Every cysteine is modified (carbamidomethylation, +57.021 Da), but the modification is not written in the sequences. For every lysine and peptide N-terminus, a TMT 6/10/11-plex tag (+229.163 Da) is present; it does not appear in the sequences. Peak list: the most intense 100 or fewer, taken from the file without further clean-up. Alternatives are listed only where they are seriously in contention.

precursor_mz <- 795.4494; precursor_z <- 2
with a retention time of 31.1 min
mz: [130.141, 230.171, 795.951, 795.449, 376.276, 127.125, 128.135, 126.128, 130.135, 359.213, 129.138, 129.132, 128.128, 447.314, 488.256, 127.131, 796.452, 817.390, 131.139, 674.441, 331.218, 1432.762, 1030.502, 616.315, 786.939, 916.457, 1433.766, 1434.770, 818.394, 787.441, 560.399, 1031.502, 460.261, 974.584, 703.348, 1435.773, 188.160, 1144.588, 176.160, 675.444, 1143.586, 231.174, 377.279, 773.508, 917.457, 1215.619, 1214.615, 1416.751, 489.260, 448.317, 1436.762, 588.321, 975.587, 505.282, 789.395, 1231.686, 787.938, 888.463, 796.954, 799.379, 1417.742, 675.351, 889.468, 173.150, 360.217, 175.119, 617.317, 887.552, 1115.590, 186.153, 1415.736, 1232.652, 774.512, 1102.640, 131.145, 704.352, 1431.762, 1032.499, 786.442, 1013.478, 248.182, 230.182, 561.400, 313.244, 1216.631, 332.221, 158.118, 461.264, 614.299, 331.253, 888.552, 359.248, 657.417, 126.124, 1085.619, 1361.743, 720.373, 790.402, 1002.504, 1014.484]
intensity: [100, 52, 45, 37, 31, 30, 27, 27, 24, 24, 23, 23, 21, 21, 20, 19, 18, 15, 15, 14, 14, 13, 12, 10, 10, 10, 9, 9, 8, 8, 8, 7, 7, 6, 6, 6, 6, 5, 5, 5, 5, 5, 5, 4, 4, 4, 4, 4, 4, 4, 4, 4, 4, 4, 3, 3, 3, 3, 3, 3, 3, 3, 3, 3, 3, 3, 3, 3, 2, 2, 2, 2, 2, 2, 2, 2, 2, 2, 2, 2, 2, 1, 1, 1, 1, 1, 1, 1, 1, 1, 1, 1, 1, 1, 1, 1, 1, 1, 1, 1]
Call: EEQSNVNLAK, probability 0.99
Elemental formula: C62[13C]8H118N16[15N]2O23 | Error: +1.0 ppm | Share of listed intensity explained: 90% | Cleavages seen: 9 of 9 | Precursor neutral mass: 1588.884 Da
Peaks accounted for: tag reporter 126.124; tag reporter 126.128; tag reporter 127.125; tag reporter 127.131; tag reporter 128.128; tag reporter 128.135; tag reporter 129.132; tag reporter 129.138; tag reporter 130.135; tag reporter 130.141; tag reporter 131.139; tag reporter 131.145; intact tag 230.171; intact tag 13C 231.174; a1 331.218; a1 13C 332.221; b1 359.213; y1-NH3 359.248; b1 13C 360.217; y1 376.276; y1 13C 377.279; y2 447.314; y2 13C 448.317; a2 460.261; a2 13C 461.264; b2 488.256; b2 13C 489.260; y3 560.399; y3 13C 561.400; a3 588.321; b3 616.315; b3 13C 617.317; y4-NH3 657.417; y4 674.441; a4 675.351; y4 13C 675.444; b4 703.348; b4 13C 704.352; y5 773.508; y5 13C 774.512; precursor-H2O(2+) 786.442; precursor-NH3(2+) 786.939; precursor-NH3(2+) 13C 787.441; precursor-NH3(2+) 13C2 787.938; a5 789.395; a5 13C 790.402; precursor(2+) 795.449; precursor(2+) 13C 795.951; precursor(2+) 13C2 796.452; precursor(2+) 13C3 796.954; b5-H2O 799.379; b5 817.390; b5 13C 818.394; y6 887.552; a6 888.463; y6 13C 888.552; a6 13C 889.468; b6 916.457; b6 13C 917.457; y7 974.584; y7 13C 975.587; a7 1002.504; b7-NH3 1013.478; b7-NH3 13C 1014.484; b7 1030.502; b7 13C 1031.502; b7 13C2 1032.499; y8-NH3 1085.619; y8 1102.640; a8 1115.590; b8 1143.586; b8 13C 1144.588; b9 1214.615; b9 13C 1215.619; b9 13C2 1216.631; y9 1231.686

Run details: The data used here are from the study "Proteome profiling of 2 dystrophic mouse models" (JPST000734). This one is from Mus musculus. Conditions of this sample: strain: C57BL/6 background; material: tibialis anterior muscle; health: mixed: healthy and Duchenne muscular dystrophy models; time: 16 weeks of age; multiplexed genotypes: wild type, mdx, mdx52 (3 mice each); fraction: IEF fraction 44. The digesting enzyme was trypsin. Which instrument and fragmentation? Q Exactive and HCD.